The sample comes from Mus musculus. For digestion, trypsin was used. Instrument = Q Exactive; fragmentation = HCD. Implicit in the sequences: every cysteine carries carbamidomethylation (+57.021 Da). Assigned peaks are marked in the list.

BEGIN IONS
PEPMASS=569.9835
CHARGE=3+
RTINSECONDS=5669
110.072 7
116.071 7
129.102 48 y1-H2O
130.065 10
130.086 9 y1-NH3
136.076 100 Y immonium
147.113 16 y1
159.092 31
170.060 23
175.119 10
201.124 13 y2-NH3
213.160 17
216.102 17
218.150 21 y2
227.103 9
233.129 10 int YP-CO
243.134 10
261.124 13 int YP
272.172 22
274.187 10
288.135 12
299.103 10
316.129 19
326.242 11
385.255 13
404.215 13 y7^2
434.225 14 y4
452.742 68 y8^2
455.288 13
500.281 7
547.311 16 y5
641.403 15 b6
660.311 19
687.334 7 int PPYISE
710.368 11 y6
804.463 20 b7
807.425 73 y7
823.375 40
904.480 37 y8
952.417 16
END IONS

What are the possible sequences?
VKVTVNYPPYISEAK
Chance of being right: 99%
Looks chimeric with: WEYCDIPR, charge 2, m/z 569.75; its peaks: 175.119 y1, 272.172 y2, 316.129 b2, 385.255 y3, 500.281 y4, 660.311 y5, 823.375 y6, 952.417 y7